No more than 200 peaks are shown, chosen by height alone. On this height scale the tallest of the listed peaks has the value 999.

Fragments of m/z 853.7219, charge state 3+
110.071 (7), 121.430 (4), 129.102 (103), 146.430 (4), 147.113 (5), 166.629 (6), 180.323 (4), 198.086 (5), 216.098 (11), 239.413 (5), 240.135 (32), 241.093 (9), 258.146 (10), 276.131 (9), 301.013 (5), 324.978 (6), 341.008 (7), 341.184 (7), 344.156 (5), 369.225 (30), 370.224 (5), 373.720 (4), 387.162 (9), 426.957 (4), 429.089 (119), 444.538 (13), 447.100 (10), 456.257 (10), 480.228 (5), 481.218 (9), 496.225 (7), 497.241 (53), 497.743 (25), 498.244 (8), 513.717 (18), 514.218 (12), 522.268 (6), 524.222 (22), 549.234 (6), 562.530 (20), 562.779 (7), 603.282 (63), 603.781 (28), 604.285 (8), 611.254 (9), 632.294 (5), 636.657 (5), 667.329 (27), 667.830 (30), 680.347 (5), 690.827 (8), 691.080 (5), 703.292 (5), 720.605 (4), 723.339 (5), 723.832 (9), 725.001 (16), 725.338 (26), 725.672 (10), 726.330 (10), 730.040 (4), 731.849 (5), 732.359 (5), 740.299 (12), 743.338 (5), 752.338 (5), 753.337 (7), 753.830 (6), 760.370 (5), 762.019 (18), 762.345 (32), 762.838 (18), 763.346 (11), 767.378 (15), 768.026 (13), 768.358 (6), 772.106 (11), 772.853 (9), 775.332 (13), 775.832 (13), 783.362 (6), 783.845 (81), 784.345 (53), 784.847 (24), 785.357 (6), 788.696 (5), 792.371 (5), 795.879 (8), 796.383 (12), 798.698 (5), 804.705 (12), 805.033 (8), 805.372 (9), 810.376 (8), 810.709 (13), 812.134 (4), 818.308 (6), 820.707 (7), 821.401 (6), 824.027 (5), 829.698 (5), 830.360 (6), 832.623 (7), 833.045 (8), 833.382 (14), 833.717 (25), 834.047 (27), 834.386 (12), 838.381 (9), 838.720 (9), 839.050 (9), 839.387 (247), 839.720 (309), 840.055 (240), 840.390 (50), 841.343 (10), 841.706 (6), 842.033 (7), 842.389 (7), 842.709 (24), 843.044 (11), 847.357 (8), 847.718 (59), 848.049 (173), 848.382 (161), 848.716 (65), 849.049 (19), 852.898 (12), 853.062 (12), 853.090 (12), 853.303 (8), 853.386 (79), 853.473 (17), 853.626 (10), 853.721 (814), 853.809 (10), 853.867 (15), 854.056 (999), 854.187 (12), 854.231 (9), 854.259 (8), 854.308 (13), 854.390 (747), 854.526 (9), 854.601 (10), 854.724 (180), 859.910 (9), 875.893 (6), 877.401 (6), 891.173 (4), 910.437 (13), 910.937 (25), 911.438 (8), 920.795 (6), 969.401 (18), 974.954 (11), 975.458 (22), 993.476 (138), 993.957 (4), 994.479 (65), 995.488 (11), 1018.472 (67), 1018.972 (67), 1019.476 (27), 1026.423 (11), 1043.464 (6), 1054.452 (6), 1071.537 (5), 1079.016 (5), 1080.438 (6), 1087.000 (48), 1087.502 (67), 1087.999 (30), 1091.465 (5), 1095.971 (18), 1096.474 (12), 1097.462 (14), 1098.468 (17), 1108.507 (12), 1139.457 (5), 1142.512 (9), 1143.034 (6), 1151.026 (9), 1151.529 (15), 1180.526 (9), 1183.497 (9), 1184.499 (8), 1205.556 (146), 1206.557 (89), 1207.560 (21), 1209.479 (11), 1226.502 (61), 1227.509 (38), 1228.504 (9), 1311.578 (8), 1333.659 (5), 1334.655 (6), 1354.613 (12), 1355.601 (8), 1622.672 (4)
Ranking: {"[Carbamyl]-SQQHSETQGAEKPDPESSHSPPR": 0.99}
Theoretical neutral mass: 2558.1382 Da | Matched intensity: 59% | Organism: Homo sapiens
Interpreted peaks:
y3 +PPR 369.225
y4 +S 456.257
y6 +SH 680.347
y7 +S 767.378
y9 +PE 993.476
y9 2+ 497.241
y10 +D 1108.507
y11 +P 1205.556
y11 2+ 603.282
y12 +K 1333.659
y12 2+ 667.329
y13 2+ +E 731.849
y15 2+ +GA 795.879
y16 2+ +Q 859.910
y17 2+ +T 910.437
y18 2+ +E 974.954
y19 2+ +S 1018.472
y20 2+ +H 1087.000
y20 3+ 725.001
y21 2+ +Q 1151.026
y22 3+ +Q 810.376
b3 +[Carbamyl]-SQQ 387.162
b4 +H 524.222
b5 +S 611.254
b6 +E 740.299
b7 +T 841.343
b8 +Q 969.401
b9 +G 1026.423
b9 2+ 513.717
b10 +A 1097.462
b10 2+ 549.234
b11 +E 1226.502
b13 2+ +KP 726.330
b14 2+ +D 783.845
b20 2+ 1095.971
y9-H2O 975.458
y13-NH3 2+ 723.339
y21-NH3 2+ 1142.512
b2-H2O 241.093
b10-NH3 1080.438
b11-NH3 1209.479
b14-NH3 2+ 775.332
a4 496.225
p-H2O 3+ 847.718
p-NH3 3+ 848.049
p 3+ 853.721
int EK-H2O 240.135
int EK 258.146
int KPD 341.184
int QQHS 481.218
Imm-H 110.071
y9 2+ 13C 497.743
y9 2+ 13C2 498.244
b9 2+ 13C 514.218
y11 2+ 13C 603.781
y11 2+ 13C2 604.285
y12 2+ 13C 667.830
y20 3+ 13C 725.338
y20 3+ 13C2 725.672
b14-NH3 2+ 13C 775.832
b14 2+ 13C 784.345
b14 2+ 13C2 784.847
y15 2+ 13C 796.383
y22 3+ 13C 810.709
p-NH3 3+ 13C 848.382
p-NH3 3+ 13C2 848.716
p-NH3 3+ 13C3 849.049
p 3+ 13C 854.056
y17 2+ 13C 910.937
y17 2+ 13C2 911.438
y9 13C 994.479
y9 13C2 995.488
y19 2+ 13C 1018.972
y19 2+ 13C2 1019.476
y20 2+ 13C 1087.502
y20 2+ 13C2 1087.999
b20 2+ 13C 1096.474
b10 13C 1098.468
y21 2+ 13C 1151.529
y11 13C 1206.557
y11 13C2 1207.560
b11 13C 1227.509
b11 13C2 1228.504
y12 13C 1334.655

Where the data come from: The sample is from Homo sapiens. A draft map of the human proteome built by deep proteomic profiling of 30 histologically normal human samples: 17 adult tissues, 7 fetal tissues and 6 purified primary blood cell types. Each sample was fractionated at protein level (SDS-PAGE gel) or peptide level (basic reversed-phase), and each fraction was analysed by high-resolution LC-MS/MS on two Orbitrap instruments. The sample: clinical group: histologically normal; time: adult; material: adrenal gland; extract: SDS-PAGE gel protein fractionation; method: gel fractionation, LTQ Orbitrap Velos; fraction: 15. Spectra were acquired by HCD fragmentation.